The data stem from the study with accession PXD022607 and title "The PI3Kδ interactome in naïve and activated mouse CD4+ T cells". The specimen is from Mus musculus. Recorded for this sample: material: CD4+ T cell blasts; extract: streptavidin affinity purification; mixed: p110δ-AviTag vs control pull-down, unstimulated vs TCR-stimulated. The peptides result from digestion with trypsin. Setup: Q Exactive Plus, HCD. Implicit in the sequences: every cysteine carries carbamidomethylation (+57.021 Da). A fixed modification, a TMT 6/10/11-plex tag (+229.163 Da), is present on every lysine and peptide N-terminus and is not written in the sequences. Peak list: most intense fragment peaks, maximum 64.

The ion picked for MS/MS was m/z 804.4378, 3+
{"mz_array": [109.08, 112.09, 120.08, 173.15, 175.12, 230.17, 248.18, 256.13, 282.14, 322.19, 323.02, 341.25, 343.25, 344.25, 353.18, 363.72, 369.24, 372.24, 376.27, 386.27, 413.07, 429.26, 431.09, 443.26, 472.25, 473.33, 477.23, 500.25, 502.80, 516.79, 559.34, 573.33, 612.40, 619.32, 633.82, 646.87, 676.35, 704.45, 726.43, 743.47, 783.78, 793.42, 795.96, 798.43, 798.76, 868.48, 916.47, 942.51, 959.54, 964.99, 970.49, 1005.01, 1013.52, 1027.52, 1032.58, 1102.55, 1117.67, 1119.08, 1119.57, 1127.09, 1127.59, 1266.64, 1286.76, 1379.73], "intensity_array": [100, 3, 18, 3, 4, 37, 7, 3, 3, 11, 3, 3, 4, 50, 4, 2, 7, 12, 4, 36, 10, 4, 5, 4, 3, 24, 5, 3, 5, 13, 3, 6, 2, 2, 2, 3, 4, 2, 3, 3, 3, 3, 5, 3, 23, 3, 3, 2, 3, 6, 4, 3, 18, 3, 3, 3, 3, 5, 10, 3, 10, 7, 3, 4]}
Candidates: {"RPPSAFFLFCSENRPK": 0.99}
Mods: only the fixed ones
Elemental formula: C105[13C]8H173N27[15N]2O27S
Error: -2.9 ppm
Matched intensity: 49%
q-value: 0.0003
Residues the ladder does not order: S4-F6, S11-E12, N13-R14
Fragment annotation: 112.09 imm R-17; 120.08 imm F; 230.17 intact tag; 256.13 PSA internal; 282.14 PPS internal; 353.18 PPSA internal; 363.72 y4-17^2+; 372.24 y4^2+; 376.27 y1; 386.27 b1; 443.26 b6^2+; 473.33 y2; 500.25 PPSAF internal; 516.79 b7^2+; 573.33 b8^2+; 612.40 y3-17; 633.82 y8^2+; 646.87 b9^2+; 743.47 y4; 798.43 p-18^3+; 798.76 p-17^3+; 868.48 b6-17; 916.47 y13^2+; 942.51 y6-17; 959.54 y6; 964.99 y14^2+; 1005.01 y15-17^2+; 1013.52 y15^2+; 1032.58 b7; 1102.55 y7-17; 1119.57 y7; 1266.64 y8; 1379.73 y9